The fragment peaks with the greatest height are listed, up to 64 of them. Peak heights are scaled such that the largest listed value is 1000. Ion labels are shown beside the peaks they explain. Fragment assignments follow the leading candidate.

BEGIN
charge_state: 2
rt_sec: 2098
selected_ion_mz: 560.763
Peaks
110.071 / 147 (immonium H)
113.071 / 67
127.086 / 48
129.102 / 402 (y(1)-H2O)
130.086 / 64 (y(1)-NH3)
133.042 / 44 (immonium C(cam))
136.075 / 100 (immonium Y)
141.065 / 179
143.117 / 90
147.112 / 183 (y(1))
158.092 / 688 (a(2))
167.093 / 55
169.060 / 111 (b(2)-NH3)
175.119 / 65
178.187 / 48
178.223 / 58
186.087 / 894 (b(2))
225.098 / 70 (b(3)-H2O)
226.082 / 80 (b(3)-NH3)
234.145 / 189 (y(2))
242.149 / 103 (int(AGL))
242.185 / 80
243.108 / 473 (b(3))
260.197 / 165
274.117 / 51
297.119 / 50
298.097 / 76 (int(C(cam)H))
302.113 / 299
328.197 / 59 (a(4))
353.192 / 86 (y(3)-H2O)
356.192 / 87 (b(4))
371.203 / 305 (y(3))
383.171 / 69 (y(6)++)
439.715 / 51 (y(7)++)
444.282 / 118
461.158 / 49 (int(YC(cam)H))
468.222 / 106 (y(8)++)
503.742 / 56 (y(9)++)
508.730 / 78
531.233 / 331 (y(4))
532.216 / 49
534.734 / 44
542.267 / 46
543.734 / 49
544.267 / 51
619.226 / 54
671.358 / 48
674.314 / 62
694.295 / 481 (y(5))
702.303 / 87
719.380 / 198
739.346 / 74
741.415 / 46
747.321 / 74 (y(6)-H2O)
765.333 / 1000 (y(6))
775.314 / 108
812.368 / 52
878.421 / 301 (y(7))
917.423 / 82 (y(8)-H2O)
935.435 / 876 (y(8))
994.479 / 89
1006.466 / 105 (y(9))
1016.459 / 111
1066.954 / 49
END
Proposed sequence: NAGLAYC(cam)HSK (99%)
Bonds covered: 9 of 9
Organism: Homo sapiens

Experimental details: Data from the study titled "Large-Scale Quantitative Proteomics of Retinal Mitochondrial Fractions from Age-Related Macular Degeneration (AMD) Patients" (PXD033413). Source species: Homo sapiens. Digestion enzyme: trypsin. Data acquired on Orbitrap Fusion Lumos.